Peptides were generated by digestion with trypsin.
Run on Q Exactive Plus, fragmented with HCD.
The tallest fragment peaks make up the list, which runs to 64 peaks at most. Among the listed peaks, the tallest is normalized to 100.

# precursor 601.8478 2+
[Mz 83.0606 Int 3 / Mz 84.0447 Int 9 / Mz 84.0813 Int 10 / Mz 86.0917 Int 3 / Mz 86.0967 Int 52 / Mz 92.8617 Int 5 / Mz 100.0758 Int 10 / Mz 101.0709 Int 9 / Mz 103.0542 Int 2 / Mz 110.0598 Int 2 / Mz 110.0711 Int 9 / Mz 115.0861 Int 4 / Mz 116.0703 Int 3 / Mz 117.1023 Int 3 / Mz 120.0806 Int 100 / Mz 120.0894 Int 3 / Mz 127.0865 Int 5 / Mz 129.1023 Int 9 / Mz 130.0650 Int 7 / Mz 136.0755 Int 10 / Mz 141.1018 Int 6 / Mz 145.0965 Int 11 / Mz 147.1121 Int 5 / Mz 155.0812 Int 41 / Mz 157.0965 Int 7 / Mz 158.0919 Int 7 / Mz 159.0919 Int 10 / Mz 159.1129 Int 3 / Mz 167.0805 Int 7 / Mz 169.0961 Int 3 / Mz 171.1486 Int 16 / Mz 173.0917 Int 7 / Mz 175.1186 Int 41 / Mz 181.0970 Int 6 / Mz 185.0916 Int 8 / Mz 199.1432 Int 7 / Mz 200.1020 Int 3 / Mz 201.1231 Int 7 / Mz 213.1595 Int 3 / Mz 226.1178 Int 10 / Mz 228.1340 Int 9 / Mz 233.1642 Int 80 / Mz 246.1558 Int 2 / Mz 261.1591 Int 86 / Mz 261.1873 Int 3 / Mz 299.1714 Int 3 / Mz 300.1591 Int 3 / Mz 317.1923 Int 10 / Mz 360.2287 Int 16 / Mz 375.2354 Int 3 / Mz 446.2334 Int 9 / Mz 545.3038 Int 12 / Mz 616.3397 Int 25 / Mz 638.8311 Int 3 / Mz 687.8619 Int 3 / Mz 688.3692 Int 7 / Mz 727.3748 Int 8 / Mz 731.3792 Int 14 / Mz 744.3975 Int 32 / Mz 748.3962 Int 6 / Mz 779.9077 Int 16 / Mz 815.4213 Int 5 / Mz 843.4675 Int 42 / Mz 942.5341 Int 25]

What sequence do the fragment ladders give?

The precursor is at m/z 601.8478, its charge is 2+, and its neutral mass is 1201.681 Da.

y fragments, read from the C-terminus, starting with one water and one proton (19.018):
y1 175.1186: +156.1008 = R
y2 246.1558: +71.0372 = A
y3 317.1923: +71.0365 = A
y4 446.2334: +129.0411 = E
y5 545.3038: +99.0704 = V
y6 616.3397: +71.0359 = A
y7 744.3975: +128.0578 = Q
y8 843.4675: +99.0700 = V
y9 942.5341: +99.0666 = V
The whole peptide (MH+) lies 260.15 above the last y ion, matching a gap consistent with F + L/I

Series: b; read from: N-terminus; start: a proton (1.007):
b2 261.1591: +260.1518 = a gap consistent with F + L/I
b3 360.2287: +99.0696 = V

What the steps support is [260.1518]VVQAVEAAR; they leave the rest open.

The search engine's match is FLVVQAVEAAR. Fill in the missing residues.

260.1518 Da is FL, whose residues add up to 260.152.
The whole peptide comes to 1201.682 Da, against 1201.681 measured.

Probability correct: 99%
Ion assignments:
- y1, 175.1186
- y2, 246.1558
- y3, 317.1923
- y4, 446.2334
- y5, 545.3038
- y6, 616.3397
- y7, 744.3975
- y8, 843.4675
- y9, 942.5341
- b2, 261.1591
- b3, 360.2287
- y1-17, 158.0919
- y6-17^2+, 300.1591
- y7-17, 727.3748
- a2, 233.1642
- int. VV-28, 171.1486
- int. VV, 199.1432
- int. QA, 200.1020
- int. LV, 213.1595
- int. VQ, 228.1340
- int. VQA, 299.1714
- imm E-18, 84.0447
- imm L/I, 86.0967
- imm Q, 101.0709
- imm F, 120.0806